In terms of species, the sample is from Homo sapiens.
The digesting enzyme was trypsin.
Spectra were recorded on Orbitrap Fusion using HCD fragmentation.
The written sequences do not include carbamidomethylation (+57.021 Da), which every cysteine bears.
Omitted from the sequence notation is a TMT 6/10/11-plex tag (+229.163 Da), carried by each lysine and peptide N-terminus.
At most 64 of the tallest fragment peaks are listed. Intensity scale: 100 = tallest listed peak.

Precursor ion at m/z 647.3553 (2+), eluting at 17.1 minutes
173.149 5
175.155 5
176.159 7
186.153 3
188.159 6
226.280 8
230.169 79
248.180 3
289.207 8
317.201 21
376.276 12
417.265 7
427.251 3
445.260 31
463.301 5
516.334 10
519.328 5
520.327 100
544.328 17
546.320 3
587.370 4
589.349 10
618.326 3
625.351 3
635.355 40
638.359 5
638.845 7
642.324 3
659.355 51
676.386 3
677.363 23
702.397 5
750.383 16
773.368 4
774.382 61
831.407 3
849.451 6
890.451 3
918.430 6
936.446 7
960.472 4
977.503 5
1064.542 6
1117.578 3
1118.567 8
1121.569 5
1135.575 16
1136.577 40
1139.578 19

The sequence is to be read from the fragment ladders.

Converting the precursor at m/z 647.3553 (2+) to neutral mass gives 1292.696 Da.

Beginning at water plus a proton (19.018), read the y ions from the C-terminus:
y1 376.276: +357.258 = K(+229.16)
y2 463.301: +87.025 = S
y3 520.327: +57.026 = G
y4 635.355: +115.028 = a mass that would fit D
y5 750.383: +115.028 = D
y6 849.451: +99.068 = V
y7 977.503: +128.052 = Q
What is left from the last y ion to MH+: 316.20 = S with the terminal +229.16

b ions: N-terminus first, starting mass one proton (1.007):
b1 317.201: +316.194 = S with the terminal +229.16
b2 445.260: +128.059 = Q
b3 544.328: +99.068 = V
b4 659.355: +115.027 = D
b5 774.382: +115.027 = a mass that would fit D
b6 831.407: +57.025 = G
b7 918.430: +87.023 = S
Interval from the last b ion to the full peptide (MH+ less H2O): 357.26 = K(+229.16)

Combined: SQVD[gap 115.027]GSK. These steps give only the mass of each gap.

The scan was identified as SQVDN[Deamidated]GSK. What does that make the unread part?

115.027: N[Deamidated], 115.027 by calculation
Total: 1292.698 Da calculated, 1292.696 Da from the precursor.

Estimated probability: 0.99
Identified fragments:
tag ion 230.17
a1 289.21
b1 317.20
y1 376.28
a2 417.27
b2-H2O 427.25
b2 445.26
y2 463.30
a3 516.33
y3 520.33
b3 544.33
y4-NH3 618.33
y4 635.36
p-NH3++ 638.85
b4-NH3 642.32
b4 659.36
y5 750.38
b5 774.38
b6 831.41
y6 849.45
b7 918.43
y7-NH3 960.47
y7 977.50